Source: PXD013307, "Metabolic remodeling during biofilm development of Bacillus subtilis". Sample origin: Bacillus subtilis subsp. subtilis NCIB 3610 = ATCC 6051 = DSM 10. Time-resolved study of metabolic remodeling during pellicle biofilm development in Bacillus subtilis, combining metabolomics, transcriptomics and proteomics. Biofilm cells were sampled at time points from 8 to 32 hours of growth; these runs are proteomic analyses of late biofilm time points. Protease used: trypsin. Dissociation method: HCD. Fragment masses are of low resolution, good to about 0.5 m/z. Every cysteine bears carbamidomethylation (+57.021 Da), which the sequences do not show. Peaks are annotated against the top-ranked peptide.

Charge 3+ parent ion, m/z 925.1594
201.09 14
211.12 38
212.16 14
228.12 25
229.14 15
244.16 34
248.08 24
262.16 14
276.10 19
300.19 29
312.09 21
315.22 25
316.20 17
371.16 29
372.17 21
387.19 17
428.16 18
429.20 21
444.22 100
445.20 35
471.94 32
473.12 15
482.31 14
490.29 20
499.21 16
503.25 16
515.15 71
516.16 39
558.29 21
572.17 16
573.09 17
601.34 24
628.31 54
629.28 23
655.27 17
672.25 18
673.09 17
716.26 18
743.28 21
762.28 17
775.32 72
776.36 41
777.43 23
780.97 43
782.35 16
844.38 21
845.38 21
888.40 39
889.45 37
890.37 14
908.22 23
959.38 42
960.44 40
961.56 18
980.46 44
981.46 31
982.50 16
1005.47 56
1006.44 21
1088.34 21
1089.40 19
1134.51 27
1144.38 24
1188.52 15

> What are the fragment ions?
300.19 b3, 371.16 b4, 387.19 y3, 444.22 y4, 445.20 y4+i, 499.21 b5, 515.15 y5, 572.17 b11^2, 628.31 y6, 629.28 y6+i, 775.32 y7, 776.36 y7+i, 782.35 a8, 888.40 y8, 908.22 b17^2, 959.38 y9, 980.46 b10, 981.46 b10+i

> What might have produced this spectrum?
ADLAKPVDLGYAPLFNEALFIAGPDR (high)

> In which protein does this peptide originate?
Dimodular nonribosomal peptide synthase (dhbF, P45745), residues 106 to 131.

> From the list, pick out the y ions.
y3, y4, y5, y6, y7, y8 and y9.

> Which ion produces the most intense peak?
That's y4 at m/z 444.22, in other words the last 4 residues (GPDR), charge 1+.

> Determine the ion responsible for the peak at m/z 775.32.
The ion observed at m/z 775.32 is y7. It represents the last 7 residues (FIAGPDR), charge 1+.